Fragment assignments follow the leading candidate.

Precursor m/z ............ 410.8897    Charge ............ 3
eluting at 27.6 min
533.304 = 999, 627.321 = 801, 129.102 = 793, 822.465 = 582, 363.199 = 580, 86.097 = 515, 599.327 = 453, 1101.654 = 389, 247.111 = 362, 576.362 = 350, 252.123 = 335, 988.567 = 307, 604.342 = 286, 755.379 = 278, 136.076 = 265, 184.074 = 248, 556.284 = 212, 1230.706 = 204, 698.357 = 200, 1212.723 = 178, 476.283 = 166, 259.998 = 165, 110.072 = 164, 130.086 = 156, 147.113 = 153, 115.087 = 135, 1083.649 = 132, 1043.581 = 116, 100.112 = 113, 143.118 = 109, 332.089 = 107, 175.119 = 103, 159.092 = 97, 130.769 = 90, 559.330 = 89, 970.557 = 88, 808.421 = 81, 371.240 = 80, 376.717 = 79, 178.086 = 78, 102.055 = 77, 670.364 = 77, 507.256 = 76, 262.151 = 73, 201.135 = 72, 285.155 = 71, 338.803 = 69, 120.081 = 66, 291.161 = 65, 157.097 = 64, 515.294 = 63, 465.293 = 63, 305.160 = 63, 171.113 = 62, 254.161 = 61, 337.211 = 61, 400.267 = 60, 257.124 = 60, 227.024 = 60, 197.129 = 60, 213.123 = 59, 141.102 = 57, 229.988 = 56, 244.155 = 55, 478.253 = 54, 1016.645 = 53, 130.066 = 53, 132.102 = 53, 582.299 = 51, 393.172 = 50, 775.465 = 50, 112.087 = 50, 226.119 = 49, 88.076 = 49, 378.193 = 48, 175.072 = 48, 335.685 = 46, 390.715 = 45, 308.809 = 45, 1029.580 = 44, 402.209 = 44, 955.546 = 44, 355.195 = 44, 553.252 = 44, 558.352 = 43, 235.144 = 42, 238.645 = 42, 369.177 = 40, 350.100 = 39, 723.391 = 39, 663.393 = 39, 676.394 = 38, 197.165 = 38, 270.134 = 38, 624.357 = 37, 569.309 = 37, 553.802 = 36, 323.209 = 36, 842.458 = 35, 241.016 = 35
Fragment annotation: y1 +R = 175.119 | y2 +S = 262.151 | y3 +T = 363.199 | y4 +L = 476.283 | y4++ = 238.645 | y5 +G = 533.304 | y6 +A = 604.342 | b4 = 402.209 | b6 +PG = 556.284 | b7 +A = 627.321 | b8 +A = 698.357 | b9 +G = 755.379 | b9++ = 378.193 | y5-H2O = 515.294 | b6-NH3++ = 270.134 | b7-H2O++ = 305.160 | a7 = 599.327 | a8 = 670.364 | PGA internal = 226.119 | GAAG internal = 257.124 | immonium L/I = 86.097 | immonium R-NH3 = 112.087
Interpretation: GTRSPGAAGLTSR
Confidence: 99%
Other candidates: none found
Formula: C49H87N19O18
Precursor error: -0.3 ppm
Bond coverage: 8 of 12
Protein match: HCLS1-binding protein 3 (HS1BP3, Q53T59)
Location: 136-148
Species: Homo sapiens
Precursor neutral mass: 1229.647 Da
Residues whose order the peaks leave open: G1-S4, P5-G6

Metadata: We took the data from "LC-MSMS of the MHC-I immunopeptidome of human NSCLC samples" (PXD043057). Sample source (organism): Homo sapiens. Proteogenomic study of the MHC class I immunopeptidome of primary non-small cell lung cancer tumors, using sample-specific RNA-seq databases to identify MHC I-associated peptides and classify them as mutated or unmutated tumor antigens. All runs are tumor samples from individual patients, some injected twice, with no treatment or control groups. Which protease was used? None; the peptides were measured undigested. Data were collected on orbitrap.